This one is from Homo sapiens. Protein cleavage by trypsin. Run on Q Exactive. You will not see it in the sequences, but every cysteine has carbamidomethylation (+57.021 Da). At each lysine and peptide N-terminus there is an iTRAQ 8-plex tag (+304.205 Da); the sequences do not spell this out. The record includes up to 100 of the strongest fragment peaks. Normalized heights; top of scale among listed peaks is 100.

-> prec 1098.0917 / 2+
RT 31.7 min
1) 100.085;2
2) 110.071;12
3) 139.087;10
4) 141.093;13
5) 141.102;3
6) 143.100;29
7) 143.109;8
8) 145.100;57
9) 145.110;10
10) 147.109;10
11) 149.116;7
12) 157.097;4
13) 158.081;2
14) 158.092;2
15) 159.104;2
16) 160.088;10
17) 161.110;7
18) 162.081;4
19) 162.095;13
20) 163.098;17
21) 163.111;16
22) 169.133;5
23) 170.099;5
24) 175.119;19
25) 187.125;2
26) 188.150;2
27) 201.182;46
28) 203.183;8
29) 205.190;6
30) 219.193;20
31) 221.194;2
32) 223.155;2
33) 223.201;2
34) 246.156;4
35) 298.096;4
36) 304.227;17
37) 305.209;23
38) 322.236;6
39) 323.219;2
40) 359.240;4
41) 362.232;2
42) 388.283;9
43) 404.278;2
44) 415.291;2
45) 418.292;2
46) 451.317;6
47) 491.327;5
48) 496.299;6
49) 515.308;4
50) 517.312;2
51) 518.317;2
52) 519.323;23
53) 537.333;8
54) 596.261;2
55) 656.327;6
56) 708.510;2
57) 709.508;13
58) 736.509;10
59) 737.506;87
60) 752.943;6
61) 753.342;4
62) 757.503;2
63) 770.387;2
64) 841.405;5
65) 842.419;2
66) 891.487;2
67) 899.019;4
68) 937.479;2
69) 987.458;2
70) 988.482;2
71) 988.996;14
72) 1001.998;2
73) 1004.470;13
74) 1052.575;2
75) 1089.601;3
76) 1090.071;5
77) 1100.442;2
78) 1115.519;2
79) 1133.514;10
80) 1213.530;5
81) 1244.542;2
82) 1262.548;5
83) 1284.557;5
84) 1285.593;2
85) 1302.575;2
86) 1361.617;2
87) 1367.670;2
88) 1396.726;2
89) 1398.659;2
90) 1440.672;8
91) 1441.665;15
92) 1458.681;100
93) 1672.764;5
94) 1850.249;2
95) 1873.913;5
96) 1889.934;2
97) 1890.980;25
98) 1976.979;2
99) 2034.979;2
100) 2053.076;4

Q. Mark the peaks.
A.
y12	1458.681
b1	737.506
y1	175.119
y12-17	1441.665
y8	1004.470
a1	709.508
immonium H	110.071
y9	1133.514
y12-18	1440.672
y4	496.299
y5	656.327
y7	841.405
y10	1262.548
y2	246.156
y3	359.240
y6-17	753.342
y9-18	1115.519
y10-18	1244.542
y11	1361.617
y1-17	158.092
y8-17	987.458

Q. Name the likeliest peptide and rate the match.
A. KPVEEYANCHLAR
Assignment confidence: 99%